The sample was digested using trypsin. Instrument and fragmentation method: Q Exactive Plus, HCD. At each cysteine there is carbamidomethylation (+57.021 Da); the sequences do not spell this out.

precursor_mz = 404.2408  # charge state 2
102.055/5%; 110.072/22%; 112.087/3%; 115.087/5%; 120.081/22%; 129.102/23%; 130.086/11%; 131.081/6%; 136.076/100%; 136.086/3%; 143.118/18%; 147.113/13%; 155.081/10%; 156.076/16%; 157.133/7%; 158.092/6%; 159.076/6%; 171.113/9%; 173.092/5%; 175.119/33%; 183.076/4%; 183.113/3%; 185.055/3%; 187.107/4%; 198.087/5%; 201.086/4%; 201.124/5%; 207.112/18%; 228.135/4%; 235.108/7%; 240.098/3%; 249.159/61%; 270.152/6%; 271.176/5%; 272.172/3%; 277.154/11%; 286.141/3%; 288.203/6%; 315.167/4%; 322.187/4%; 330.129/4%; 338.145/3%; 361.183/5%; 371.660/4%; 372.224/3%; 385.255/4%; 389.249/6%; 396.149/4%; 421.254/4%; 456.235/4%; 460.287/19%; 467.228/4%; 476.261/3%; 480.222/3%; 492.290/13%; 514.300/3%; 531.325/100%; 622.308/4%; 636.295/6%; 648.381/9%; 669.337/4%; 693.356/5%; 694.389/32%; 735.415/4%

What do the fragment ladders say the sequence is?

The precursor m/z of 404.2408 at charge 2+ translates to a neutral mass of 806.467 Da.

Starting from water plus a proton (19.018), the y series reads from the C-terminus:
y1 175.119: +156.101 = R
y2 288.203: +113.084 = L/I
y3 389.249: +101.046 = T
y4 460.287: +71.038 = A
y5 531.325: +71.038 = A
y6 694.389: +163.064 = Y
From the last y ion to the whole peptide (MH+): 113.09 = L/I

Peptide: LYAATLR | calculated mass: 806.465 Da. Note that the steps do not separate L from I.

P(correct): 99%
What each peak is:
531.325	y5
136.076	Imm-Y
249.159	a2
175.119	y1
694.389	y6
460.287	y4
207.112	int(YA-CO)
277.154	b2
155.081	int(AT-H2O)
235.108	int(YA)
389.249	y3
158.092	y1-NH3
288.203	y2
271.176	y2-NH3
173.092	int(AT)
514.300	y5-NH3
372.224	y3-NH3
112.087	Imm-R-NH3